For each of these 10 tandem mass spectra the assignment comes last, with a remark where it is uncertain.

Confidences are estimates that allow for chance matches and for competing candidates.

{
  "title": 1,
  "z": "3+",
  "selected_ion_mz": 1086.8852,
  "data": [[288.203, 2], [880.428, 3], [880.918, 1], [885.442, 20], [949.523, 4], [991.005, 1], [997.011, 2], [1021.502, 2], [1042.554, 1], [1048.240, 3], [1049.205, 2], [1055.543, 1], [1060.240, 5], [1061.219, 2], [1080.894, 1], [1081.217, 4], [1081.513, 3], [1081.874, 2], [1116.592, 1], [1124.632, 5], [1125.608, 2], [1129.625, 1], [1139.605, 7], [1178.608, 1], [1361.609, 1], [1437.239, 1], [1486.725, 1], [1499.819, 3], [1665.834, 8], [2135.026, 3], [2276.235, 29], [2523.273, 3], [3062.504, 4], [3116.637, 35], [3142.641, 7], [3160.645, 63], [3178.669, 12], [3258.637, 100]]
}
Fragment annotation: y(2) 288.20; y(7) 885.44; y(11) 1361.61; y(14)^2 880.43; y(17) 2135.03; b(10) 1124.63; b(13) 1499.82; b(16)^2 949.52; b(20)-H3PO4 2276.24; b(20)-H2O^2 1178.61; b(25)-H3PO4^2 1437.24; precursor-NH3^3 1081.22; precursor 3258.64
Call: VLTLSERPLDFLDLERPPTT[+79.9663]PQNEEIR
Estimated probability: 55%
Alternatives: VLTLSERPLDFLDLERPPT[+79.9663]TPQNEEIR (5%)
Same sequence; the site is what is uncertain.
Precursor neutral mass: 3257.634 Da

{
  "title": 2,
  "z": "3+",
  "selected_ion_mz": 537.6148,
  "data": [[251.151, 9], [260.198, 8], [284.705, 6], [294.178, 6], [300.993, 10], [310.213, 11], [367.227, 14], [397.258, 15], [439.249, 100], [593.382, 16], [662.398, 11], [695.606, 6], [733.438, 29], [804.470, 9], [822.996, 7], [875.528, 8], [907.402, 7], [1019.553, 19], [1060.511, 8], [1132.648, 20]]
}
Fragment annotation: y(2) 260.20; y(3) 397.26; y(5) 593.38; y(10) 1060.51; y(6)-H3PO4 662.40; y(7)-H3PO4 733.44; y(7)-H3PO4^2 367.23; y(8)-H3PO4 804.47; y(11)-H3PO4 1019.55; y(12)-H3PO4 1132.65; internal HL 251.15; internal PVL 310.21
Call: SPPVLGSAAAS[+79.9663]PVHLK
Estimated probability: 99%
Modifications: phosphorylation on S11; Precursor neutral mass: 1609.823 Da

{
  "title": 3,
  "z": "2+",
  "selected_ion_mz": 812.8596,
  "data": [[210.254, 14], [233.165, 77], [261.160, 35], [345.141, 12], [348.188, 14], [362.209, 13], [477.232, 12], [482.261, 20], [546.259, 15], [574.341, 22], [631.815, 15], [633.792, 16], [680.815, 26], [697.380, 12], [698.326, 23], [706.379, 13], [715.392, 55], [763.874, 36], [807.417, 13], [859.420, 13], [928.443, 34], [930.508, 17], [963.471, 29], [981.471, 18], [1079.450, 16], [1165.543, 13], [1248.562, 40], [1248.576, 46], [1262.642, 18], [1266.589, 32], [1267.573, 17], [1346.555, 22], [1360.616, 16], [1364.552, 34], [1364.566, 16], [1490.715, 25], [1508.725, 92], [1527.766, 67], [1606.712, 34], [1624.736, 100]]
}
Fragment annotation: y(3) 348.19; y(4) 477.23; y(6) 706.38; y(7) 807.42; y(9) 981.47; y(12) 1364.55; b(2) 261.16; b(3) 362.21; y(9)-H2O 963.47; y(11)-H3PO4 1165.54; y(12)-H3PO4 1266.59; y(12)-H2O 1346.56; y(12)-H3PO4^2 633.79; b(5)-H3PO4 546.26; a(2) 233.17; precursor-H3PO4^2 763.87
Call: LFTS[+79.9663]DSSTTKENSK
Estimated probability: 45%
Alternatives: LFTSDS[+79.9663]STTKENSK (30%); LFTSDSS[+79.9663]TTKENSK (25%)
Same sequence; the site is what is uncertain.
Precursor neutral mass: 1623.705 Da

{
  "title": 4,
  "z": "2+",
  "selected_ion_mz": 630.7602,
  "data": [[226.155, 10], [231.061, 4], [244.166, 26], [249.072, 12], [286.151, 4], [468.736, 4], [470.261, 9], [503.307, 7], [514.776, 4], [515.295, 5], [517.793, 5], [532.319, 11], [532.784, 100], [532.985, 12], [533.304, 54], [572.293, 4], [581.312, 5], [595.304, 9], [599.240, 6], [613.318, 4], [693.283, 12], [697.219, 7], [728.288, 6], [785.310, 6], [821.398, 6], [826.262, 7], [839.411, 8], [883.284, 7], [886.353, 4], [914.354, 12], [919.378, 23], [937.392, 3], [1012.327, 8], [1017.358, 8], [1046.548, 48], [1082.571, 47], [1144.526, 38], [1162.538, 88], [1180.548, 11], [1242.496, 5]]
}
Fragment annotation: y(2) 244.17; y(4) 470.26; b(8) 1017.36; y(2)-H2O 226.16; b(6)-H3PO4 693.28; b(8)-H3PO4 919.38
Call: RGSRS[+79.9663]S[+79.9663]PEPK
Estimated probability: 25%
Alternatives: RGS[+79.9663]RSS[+79.9663]PEPK (25%); RGS[+79.9663]RS[+79.9663]SPEPK (5%)
Same sequence; the site is what is uncertain.
Precursor neutral mass: 1259.506 Da

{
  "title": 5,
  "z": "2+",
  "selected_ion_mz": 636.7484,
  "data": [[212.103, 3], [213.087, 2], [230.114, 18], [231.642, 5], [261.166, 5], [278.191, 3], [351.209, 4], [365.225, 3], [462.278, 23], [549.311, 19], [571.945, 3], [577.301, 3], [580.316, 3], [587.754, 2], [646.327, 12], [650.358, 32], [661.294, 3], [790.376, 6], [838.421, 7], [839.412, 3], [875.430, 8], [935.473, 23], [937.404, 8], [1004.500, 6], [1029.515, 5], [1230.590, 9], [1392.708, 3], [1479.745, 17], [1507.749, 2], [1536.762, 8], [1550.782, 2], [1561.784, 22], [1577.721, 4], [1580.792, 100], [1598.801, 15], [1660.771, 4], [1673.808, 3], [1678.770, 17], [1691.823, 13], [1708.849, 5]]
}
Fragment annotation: y(5) 661.29; y(7) 937.40; precursor-H3PO4^2 587.75
Call: AS[+79.9663]PFEEDQNR
Estimated probability: 60%
Precursor neutral mass: 1271.482 Da

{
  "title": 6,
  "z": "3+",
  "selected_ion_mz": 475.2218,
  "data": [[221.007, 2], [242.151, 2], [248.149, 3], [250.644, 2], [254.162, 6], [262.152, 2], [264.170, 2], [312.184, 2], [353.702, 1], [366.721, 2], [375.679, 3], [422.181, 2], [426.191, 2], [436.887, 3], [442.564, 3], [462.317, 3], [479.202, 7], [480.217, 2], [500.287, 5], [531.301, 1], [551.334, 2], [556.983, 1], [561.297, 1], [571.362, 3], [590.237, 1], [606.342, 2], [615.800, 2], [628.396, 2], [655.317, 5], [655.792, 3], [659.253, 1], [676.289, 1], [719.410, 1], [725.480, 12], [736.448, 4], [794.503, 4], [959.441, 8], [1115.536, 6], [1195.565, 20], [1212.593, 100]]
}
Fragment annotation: y(2) 262.15; y(3) 422.18; y(4) 479.20; y(11)^2 655.79; b(5) 551.33; y(5)-NH3 590.24; y(6)-H3PO4 676.29; y(9)-H3PO4 959.44; y(9)-H3PO4^2 480.22; y(10)-H3PO4 1115.54; y(11)-H3PO4 1212.59; b(7)-H3PO4 719.41; precursor-H3PO4^3 442.56; internal PR 254.16
Call: IPRPSVS[+79.9663]QGC[+57.0215]SR
Estimated probability: 95%
Modifications: phosphorylation on S7 and carbamidomethylation on C10; Precursor neutral mass: 1422.644 Da

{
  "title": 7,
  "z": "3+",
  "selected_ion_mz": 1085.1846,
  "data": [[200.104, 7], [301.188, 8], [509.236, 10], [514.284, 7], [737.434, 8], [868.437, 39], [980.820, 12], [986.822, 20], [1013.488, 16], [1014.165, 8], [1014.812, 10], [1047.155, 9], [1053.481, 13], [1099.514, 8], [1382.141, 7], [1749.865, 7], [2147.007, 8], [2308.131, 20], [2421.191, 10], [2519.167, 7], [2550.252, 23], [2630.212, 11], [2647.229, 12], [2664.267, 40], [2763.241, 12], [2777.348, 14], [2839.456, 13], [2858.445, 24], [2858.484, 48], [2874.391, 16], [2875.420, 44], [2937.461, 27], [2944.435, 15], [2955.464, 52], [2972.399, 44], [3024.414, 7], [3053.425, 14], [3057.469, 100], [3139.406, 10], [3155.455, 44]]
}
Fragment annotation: y(7) 737.43; b(2) 200.10
Call: AQPPEAGPQGLHDLGRSSSS[+79.9663]LLAS[+79.9663]PGHISVK
Estimated probability: 15%
Alternatives: AQPPEAGPQGLHDLGRS[+79.9663]SSSLLAS[+79.9663]PGHISVK (10%); AQPPEAGPQGLHDLGRSSS[+79.9663]SLLAS[+79.9663]PGHISVK (10%); AQPPEAGPQGLHDLGRSS[+79.9663]SSLLAS[+79.9663]PGHISVK (10%)
Same sequence; the site is what is uncertain.
Precursor neutral mass: 3252.532 Da

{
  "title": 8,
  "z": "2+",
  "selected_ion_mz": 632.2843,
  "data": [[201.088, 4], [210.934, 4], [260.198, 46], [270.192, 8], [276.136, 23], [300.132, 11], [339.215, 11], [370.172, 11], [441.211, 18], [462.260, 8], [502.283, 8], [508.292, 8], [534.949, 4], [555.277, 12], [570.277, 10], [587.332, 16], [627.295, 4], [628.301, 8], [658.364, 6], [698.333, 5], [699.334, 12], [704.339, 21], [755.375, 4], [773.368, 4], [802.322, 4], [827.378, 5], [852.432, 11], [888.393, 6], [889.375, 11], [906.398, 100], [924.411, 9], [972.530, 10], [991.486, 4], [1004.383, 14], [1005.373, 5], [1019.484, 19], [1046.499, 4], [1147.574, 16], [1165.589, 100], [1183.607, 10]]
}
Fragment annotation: y(2) 260.20; y(4) 462.26; y(7) 827.38; b(2) 270.19; b(6) 802.32; b(8) 1004.38; b(3)-H3PO4 339.22; b(4)-H3PO4 502.28; b(6)-H3PO4 704.34; b(8)-H3PO4 906.40; b(9)-H3PO4 1019.48
Call: RLS[+79.9663]YSDSDLK
Estimated probability: 98%
Modifications: phosphorylation on S3; Precursor neutral mass: 1262.554 Da

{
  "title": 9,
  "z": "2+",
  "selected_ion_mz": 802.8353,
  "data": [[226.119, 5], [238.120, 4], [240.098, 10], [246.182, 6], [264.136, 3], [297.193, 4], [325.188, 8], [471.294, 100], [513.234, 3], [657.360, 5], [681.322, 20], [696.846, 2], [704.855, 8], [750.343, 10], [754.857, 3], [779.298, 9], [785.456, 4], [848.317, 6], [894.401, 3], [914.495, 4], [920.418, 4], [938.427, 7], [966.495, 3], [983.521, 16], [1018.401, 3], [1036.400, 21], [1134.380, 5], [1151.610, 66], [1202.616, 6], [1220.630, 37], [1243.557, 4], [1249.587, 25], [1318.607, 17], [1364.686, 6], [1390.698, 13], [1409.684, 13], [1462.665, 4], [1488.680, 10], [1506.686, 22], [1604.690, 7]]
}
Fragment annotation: y(2) 246.18; y(5) 471.29; y(7) 657.36; y(8) 785.46; y(9) 914.50; y(12) 1249.59; b(10) 1134.38; y(10)-H3PO4 983.52; y(12)-H3PO4 1151.61; y(13)-H3PO4 1318.61; b(10)-H3PO4 1036.40; internal PGA 226.12; internal PGAV 325.19
Call: STS[+79.9663]PAS[+79.9663]EKADPGAVK
Estimated probability: 85%
Alternatives: S[+79.9663]TSPAS[+79.9663]EKADPGAVK (15%)
Same sequence; the site is what is uncertain.
Modifications: phosphorylation on S3 and phosphorylation on S6; Precursor neutral mass: 1603.656 Da

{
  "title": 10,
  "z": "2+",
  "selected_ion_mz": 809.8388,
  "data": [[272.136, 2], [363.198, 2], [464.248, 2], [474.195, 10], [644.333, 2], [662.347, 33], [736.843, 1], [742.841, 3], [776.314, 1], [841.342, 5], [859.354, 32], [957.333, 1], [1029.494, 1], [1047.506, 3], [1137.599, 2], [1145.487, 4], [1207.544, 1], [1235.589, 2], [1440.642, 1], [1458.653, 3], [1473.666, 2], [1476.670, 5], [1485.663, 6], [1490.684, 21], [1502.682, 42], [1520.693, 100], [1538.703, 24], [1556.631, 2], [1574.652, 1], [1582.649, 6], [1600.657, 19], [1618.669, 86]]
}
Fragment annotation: y(3) 363.20; y(4) 464.25; y(6) 662.35; y(11) 1145.49; b(2) 272.14; b(4) 474.20; b(8) 776.31; b(9) 957.33; y(6)-H2O 644.33; y(11)-H3PO4 1047.51; b(9)-H3PO4 859.35; precursor 1618.67
Call: RDSDAGSST[+79.9663]PTTSTR
Estimated probability: 90%
Modifications: phosphorylation on T9; Precursor neutral mass: 1617.663 Da

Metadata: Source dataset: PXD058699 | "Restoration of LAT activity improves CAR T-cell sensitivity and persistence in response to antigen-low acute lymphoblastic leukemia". Sampled organism(s): Homo sapiens. The protein sample was treated with trypsin for digestion. Tandem mass spectra were obtained on Q Exactive HF-X. The software merged each recognised isotope cluster into one peak at charge 1.